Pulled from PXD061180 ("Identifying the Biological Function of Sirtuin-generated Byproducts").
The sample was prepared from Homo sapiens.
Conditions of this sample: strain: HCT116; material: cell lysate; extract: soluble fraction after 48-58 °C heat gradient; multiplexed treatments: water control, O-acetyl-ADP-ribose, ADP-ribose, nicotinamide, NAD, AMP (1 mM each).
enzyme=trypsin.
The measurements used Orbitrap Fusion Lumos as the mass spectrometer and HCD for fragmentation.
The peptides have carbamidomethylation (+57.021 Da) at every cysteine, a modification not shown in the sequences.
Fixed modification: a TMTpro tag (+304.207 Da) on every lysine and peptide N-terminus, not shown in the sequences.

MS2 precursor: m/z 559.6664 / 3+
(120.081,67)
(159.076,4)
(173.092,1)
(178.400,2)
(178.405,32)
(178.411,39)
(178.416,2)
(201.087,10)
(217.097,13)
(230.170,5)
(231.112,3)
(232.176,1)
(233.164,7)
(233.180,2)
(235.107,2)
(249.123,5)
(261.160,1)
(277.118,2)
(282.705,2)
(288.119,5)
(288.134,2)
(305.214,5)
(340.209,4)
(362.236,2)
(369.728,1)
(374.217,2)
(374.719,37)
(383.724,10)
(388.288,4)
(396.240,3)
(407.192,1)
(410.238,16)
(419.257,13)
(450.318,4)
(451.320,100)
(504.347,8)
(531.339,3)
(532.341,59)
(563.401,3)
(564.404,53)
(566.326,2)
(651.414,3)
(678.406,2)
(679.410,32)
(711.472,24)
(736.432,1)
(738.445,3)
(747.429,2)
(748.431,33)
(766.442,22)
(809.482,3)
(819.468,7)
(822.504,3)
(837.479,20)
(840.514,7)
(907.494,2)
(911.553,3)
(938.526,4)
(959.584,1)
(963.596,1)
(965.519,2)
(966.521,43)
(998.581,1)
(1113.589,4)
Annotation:
immonium F 120.081
internal-SA 159.076
internal-AE-CO 173.092
internal-AE 201.087
internal-FS-H2O 217.097
internal-IF-CO 233.164
internal-FS 235.107
internal-EF-CO 249.123
internal-IF 261.160
internal-EF 277.118
y2 2+ 282.705
internal-SAE 288.119
cleaved tag 305.214
b1 362.236
b2 419.257
y1 451.320
a3 504.347
b3 532.341
y2 564.404
a4 651.414
b4 679.410
y3 711.472
a5 738.445
b5-H2O 748.431
b5 766.442
a6 809.482
b6-H2O 819.468
y4-H2O 822.504
b6 837.479
y4 840.514
y5 911.553
a7 938.526
b7 966.521
y6 998.581
b8 1113.589
Match: GGIFSAEFLK
Posterior probability: 0.99
Modified residues: only the fixed ones
Elemental formula: C67[13C]14H127N13[15N]4O20
Matched intensity: 75%
Observed mass: 1675.977 Da
Residues whose order the peaks leave open: none